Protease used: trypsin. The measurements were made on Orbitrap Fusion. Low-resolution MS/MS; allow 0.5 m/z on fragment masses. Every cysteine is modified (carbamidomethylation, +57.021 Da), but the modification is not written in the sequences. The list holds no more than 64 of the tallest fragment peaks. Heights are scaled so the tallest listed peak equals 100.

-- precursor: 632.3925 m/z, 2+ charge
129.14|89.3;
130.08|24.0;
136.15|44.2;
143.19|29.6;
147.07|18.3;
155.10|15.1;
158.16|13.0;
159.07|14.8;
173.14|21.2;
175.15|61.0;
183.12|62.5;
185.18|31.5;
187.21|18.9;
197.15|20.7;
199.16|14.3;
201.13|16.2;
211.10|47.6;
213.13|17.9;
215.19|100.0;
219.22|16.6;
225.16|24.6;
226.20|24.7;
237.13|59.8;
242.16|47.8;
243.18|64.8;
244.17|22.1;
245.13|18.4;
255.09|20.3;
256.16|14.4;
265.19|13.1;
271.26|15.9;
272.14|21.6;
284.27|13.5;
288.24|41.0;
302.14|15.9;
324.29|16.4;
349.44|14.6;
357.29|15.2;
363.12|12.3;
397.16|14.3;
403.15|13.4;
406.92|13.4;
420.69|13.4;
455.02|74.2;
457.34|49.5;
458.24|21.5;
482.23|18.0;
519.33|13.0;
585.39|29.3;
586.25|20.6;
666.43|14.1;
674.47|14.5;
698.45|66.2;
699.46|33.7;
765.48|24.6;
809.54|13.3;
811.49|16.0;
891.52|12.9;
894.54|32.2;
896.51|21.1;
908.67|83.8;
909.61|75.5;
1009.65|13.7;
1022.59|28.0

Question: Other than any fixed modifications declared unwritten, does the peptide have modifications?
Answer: The answer is no.

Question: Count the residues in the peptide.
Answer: Residue count: 11.

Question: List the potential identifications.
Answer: ELLPIIKPQGR, probability 0.99

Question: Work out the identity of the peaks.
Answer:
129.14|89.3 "?";
130.08|24.0 "?";
136.15|44.2 "?";
143.19|29.6 "?";
147.07|18.3 "?";
155.10|15.1 "?";
158.16|13.0 "y1-17";
159.07|14.8 "?";
173.14|21.2 "?";
175.15|61.0 "y1";
183.12|62.5 "?";
185.18|31.5 "?";
187.21|18.9 "?";
197.15|20.7 "?";
199.16|14.3 "?";
201.13|16.2 "?";
211.10|47.6 "?";
213.13|17.9 "?";
215.19|100.0 "a2";
219.22|16.6 "?";
225.16|24.6 "b2-18";
226.20|24.7 "?";
237.13|59.8 "?";
242.16|47.8 "?";
243.18|64.8 "b2";
244.17|22.1 "?";
245.13|18.4 "?";
255.09|20.3 "?";
256.16|14.4 "?";
265.19|13.1 "?";
271.26|15.9 "?";
272.14|21.6 "?";
284.27|13.5 "?";
288.24|41.0 "?";
302.14|15.9 "?";
324.29|16.4 "?";
349.44|14.6 "?";
357.29|15.2 "?";
363.12|12.3 "?";
397.16|14.3 "?";
403.15|13.4 "?";
406.92|13.4 "?";
420.69|13.4 "?";
455.02|74.2 "y8(2+)";
457.34|49.5 "y4";
458.24|21.5 "?";
482.23|18.0 "?";
519.33|13.0 "?";
585.39|29.3 "y5";
586.25|20.6 "?";
666.43|14.1 "?";
674.47|14.5 "?";
698.45|66.2 "y6";
699.46|33.7 "y6 iso1";
765.48|24.6 "?";
809.54|13.3 "?";
811.49|16.0 "y7";
891.52|12.9 "?";
894.54|32.2 "?";
896.51|21.1 "?";
908.67|83.8 "y8";
909.61|75.5 "?";
1009.65|13.7 "?";
1022.59|28.0 "?"

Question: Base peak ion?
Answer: m/z 215.19 is labelled a2, which refers to the first 2 residues (EL), charge 1+, minus CO.

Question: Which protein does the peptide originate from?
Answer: Carbonyl reductase [NADPH] 1 (Cbr1, P47727), residues 124 to 134; the same sequence is also encoded elsewhere (other genes: 1).